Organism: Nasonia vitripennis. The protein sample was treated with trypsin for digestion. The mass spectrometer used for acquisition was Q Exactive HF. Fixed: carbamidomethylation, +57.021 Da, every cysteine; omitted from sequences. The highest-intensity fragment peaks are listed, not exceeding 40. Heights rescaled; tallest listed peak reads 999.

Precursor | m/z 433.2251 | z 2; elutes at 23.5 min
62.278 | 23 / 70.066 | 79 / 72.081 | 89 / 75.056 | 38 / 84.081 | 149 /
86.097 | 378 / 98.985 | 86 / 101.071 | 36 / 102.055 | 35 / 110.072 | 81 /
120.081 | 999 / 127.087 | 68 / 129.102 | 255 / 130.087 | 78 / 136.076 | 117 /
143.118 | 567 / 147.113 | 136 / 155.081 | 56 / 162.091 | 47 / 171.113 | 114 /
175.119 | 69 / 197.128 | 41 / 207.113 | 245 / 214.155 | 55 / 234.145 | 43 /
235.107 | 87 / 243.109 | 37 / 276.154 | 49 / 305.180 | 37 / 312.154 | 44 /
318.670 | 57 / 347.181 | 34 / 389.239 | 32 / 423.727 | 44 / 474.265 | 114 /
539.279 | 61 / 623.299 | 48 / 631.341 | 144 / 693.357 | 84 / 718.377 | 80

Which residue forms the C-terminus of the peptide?
It is lysine (K).

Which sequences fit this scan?
FSGANIEK
Assignment confidence: 99%

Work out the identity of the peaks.
84.081 immonium K-NH3; 86.097 immonium L/I; 102.055 immonium E; 120.081 immonium F; 129.102 y1-H2O; 130.087 y1-NH3; 147.113 y1; 207.113 a2; 235.107 b2; 243.109 int GAN; 276.154 y2; 389.239 y3; 631.341 y6; 718.377 y7